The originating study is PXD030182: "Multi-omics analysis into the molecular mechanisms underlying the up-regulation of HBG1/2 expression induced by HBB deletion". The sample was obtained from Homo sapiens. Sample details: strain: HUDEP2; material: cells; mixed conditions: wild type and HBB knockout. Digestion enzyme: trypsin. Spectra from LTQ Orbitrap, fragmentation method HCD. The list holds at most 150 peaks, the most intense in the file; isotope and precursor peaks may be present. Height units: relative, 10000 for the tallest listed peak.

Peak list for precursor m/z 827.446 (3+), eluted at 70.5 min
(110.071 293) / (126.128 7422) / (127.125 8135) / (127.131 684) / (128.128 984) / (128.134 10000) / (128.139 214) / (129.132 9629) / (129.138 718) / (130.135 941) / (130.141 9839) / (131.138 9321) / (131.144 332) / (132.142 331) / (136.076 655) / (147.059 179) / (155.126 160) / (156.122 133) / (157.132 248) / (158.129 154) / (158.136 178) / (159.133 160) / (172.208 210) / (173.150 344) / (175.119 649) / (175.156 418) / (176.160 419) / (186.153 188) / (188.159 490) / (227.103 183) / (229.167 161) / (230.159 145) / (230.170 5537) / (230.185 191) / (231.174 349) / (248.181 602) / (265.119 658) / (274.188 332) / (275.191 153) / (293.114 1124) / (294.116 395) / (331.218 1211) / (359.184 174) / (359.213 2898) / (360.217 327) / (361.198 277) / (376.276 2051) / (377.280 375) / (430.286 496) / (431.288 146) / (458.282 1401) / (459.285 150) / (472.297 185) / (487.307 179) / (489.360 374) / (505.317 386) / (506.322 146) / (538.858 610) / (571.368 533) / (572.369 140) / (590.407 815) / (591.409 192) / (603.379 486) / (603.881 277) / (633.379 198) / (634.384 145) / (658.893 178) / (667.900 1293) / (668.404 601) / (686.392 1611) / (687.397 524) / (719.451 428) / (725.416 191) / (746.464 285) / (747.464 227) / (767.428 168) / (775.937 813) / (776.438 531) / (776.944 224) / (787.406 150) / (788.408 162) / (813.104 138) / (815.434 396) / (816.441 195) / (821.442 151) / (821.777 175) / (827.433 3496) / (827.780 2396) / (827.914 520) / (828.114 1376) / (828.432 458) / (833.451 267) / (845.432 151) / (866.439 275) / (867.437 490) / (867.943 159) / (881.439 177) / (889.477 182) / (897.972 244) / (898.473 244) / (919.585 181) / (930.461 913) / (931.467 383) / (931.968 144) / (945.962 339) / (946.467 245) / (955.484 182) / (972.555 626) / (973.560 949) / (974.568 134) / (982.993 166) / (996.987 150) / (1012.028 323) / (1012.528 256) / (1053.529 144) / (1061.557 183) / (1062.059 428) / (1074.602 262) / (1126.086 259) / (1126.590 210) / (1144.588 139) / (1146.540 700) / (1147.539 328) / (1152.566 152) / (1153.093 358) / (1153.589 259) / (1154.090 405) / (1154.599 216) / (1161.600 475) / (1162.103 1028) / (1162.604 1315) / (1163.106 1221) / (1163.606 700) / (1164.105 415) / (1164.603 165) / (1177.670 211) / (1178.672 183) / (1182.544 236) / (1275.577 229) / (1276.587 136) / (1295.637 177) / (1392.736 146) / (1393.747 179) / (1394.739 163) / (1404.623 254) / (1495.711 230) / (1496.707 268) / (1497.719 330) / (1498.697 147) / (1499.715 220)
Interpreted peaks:
376.276 → y1 +K(+229.16)
489.360 → y2 +L
590.407 → y3 +T
719.451 → y4 +E
538.858 → y5^2+ +K(+229.16)
603.379 → y6^2+ +E
667.900 → y7^2+ +E
725.416 → y8^2+ +D
775.937 → y9^2+ +T
833.451 → y10^2+ +D
897.972 → y11^2+ +E
955.484 → y12^2+ +D
1012.028 → y13^2+ +L
1061.557 → y14^2+ +V
359.213 → b1 +(+229.16)-E
458.282 → b2 +V
571.368 → b3 +L
686.392 → b4 +D
815.434 → b5 +E
930.461 → b6 +D
1146.540 → b8 +TD
1275.577 → b9 +E
1404.623 → b10 +E
881.439 → b11^2+ +K(+229.16)
945.962 → b12^2+ +E
658.893 → y7-H2O^2+
767.428 → y9-NH3^2+
331.218 → a1
430.286 → a2
821.442 → precursor-H2O^3+
487.307 → int(EK(+229.16))
230.170 → tag ion
126.128 → reporter ion
127.125 → reporter ion
127.131 → reporter ion
128.128 → reporter ion
128.134 → reporter ion
128.139 → reporter ion
129.132 → reporter ion
129.138 → reporter ion
130.135 → reporter ion
130.141 → reporter ion
131.138 → reporter ion
131.144 → reporter ion
132.142 → reporter ion isotope
231.174 → tag ion isotope
360.217 → b1 isotope
377.280 → y1 isotope
431.288 → a2 isotope
459.285 → b2 isotope
572.369 → b3 isotope
591.409 → y3 isotope
603.881 → y6^2+ isotope
668.404 → y7^2+ isotope
687.397 → b4 isotope
776.438 → y9^2+ isotope
776.944 → y9^2+ 2nd isotope
816.441 → b5 isotope
821.777 → precursor-H2O^3+ isotope
898.473 → y11^2+ isotope
931.467 → b6 isotope
946.467 → b12^2+ isotope
1012.528 → y13^2+ isotope
1062.059 → y14^2+ isotope
1147.539 → b8 isotope
1276.587 → b9 isotope
Top hit: (+229.16)-EVLDEDTDEEK(+229.16)ETLK(+229.16)
Assignment confidence: confident, 99%
Mods: a TMT 6/10/11-plex tag on the N-terminus, a TMT 6/10/11-plex tag on K11 and a TMT 6/10/11-plex tag on K15
Molecular formula: C98[13C]12H181N20[15N]3O40
Theoretical neutral mass: 2479.3150 Da
Matched intensity: 73%
Protein: Rab GTPase-activating protein 1 (RABGAP1, Q9Y3P9)
Order not fixed by the main ion series: none